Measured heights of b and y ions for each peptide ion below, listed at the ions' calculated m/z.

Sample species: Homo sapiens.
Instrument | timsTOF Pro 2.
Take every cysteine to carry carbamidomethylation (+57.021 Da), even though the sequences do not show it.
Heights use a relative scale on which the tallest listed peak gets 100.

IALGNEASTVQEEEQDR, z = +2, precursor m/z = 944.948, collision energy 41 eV
418.20 52 y3+
469.28 4 b5+
547.25 51 y4+
598.32 100 b6+
669.36 72 b7+
676.29 41 y5+
756.39 9 b8+
805.33 21 y6+
857.44 4 b9+
933.39 43 y7+
956.50 58 b10+
1032.46 37 y8+
1084.56 36 b11+
1133.51 81 y9+
1220.54 25 y10+
1291.58 52 y11+

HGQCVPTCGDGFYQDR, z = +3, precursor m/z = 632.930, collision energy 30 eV
242.09 53 b4++
290.15 33 y2+
291.63 52 b5++
340.15 47 b6++
364.67 31 y5++
390.68 34 b7++
393.18 41 y6++
418.20 38 y3+
479.21 31 y8++
483.18 23 b4+
559.22 41 y9++
581.27 79 y4+
582.25 100 b5+
609.75 27 y10++
658.27 75 y11++
658.76 39 b12++
728.34 21 y5+
780.35 33 b7+
785.36 40 y6+
900.38 26 y7+
940.38 28 b8+
957.41 53 y8+
997.40 21 b9+
1112.42 27 b10+
1117.44 22 y9+
1169.45 28 b11+
1218.48 24 y10+
1315.54 12 y11+
1316.51 25 b12+

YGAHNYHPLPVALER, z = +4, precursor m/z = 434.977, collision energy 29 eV
272.12 15 b5++
292.13 14 b3+
304.16 20 y2+
342.71 18 y6++
399.25 22 y7++
417.25 54 y3+
422.18 58 b7++
429.19 18 b4+
470.71 28 b8++
488.28 100 y4+
527.25 26 b9++
543.23 7 b5+
575.78 16 b10++
587.35 16 y5+
625.31 23 b11++
684.40 30 y6+
706.29 41 b6+
717.37 8 b13++
723.39 12 y12++
843.35 47 b7+
894.54 12 y8+

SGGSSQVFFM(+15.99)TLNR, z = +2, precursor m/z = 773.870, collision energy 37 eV
503.29 41 y4+
504.20 56 b6+
650.33 45 y5+
797.40 28 y6+
944.47 100 y7+

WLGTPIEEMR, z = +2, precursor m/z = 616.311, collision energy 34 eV
300.17 64 b2+
458.24 71 b4+
564.24 40 y4+
774.38 100 y6+
875.43 43 y7+
932.45 87 y8+
1045.53 37 y9+

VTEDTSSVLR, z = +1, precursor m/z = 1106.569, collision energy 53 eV
387.27 79 y3+
445.19 77 b4+
662.38 86 y6+
720.30 100 b7+
777.41 65 y7+
819.37 50 b8+

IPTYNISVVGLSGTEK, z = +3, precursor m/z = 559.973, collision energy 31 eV
377.20 35 y3+
395.72 73 y8++
434.22 34 y4+
445.25 61 y9++
475.26 38 b4+
488.77 17 y10++
521.26 68 y5+
589.30 54 b5+
634.34 79 y6+
691.36 100 y7+
702.38 57 b6+
789.41 90 b7+
790.43 42 y8+
888.48 47 b8+
889.50 83 y9+
976.53 35 y10+
1044.57 18 b10+
1157.66 15 b11+

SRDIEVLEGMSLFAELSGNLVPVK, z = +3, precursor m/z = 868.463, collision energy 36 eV
343.23 36 y3+
442.30 45 y4+
500.26 100 b9++
528.31 25 y10++
555.39 78 y5+
609.30 84 b11++
665.84 52 b12++
669.43 40 y6+
700.36 85 b6+
726.45 11 y7+
739.37 48 b13++
774.89 89 b14++
813.45 48 b7+
813.48 54 y8+
839.41 75 b15++
926.57 31 y9+
939.47 57 b17++
999.51 22 b9+
1025.00 55 b19++
1055.61 60 y10+
1081.54 51 b20++
1130.55 45 b10+
1131.08 84 b21++

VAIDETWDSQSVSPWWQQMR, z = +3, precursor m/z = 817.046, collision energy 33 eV
516.25 100 y7++
562.28 21 y4+
629.31 12 b6+
748.36 16 y5+
815.39 40 b7+
961.44 35 y15++
1017.45 17 b9+
1031.49 17 y7+
1118.52 21 y8+

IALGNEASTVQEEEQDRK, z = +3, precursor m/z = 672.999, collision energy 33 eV
298.21 31 b3+
303.21 31 y2+
418.24 32 y3+
467.22 90 y7++
531.25 64 y8++
674.82 86 y11++
675.34 35 y5+
710.34 35 y12++
774.86 52 y13++
804.38 20 y6+
831.88 49 y14++
857.44 24 b9+
860.39 100 y15++
916.93 74 y16++
933.43 26 y7+
952.45 41 y17++
1061.49 31 y8+
1160.55 12 y9+
1348.63 17 y11+
1419.67 28 y12+

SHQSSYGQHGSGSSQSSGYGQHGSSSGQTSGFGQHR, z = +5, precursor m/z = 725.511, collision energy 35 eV
225.10 82 b2+
322.67 100 y5++
445.22 79 y8++
497.26 92 y4+
506.72 68 b9++
527.22 61 b5+
668.31 92 y13++
696.82 41 y14++
701.35 58 y6+
788.38 16 y7+

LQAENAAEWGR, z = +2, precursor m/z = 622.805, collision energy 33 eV
242.15 6 b2+
313.19 100 b3+
418.22 52 y3+
618.30 92 y5+
627.31 87 b6+
698.35 58 b7+
803.38 59 y7+
932.42 69 y8+
1003.46 71 y9+

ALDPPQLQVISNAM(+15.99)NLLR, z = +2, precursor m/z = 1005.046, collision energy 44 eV
288.20 100 y2+
397.21 60 b4+
622.32 71 b6+
735.40 58 b7+
847.45 65 y7+
863.46 94 b8+
934.48 36 y8+
962.53 80 b9+
1047.56 34 y9+
1075.61 13 b10+
1146.63 39 y10+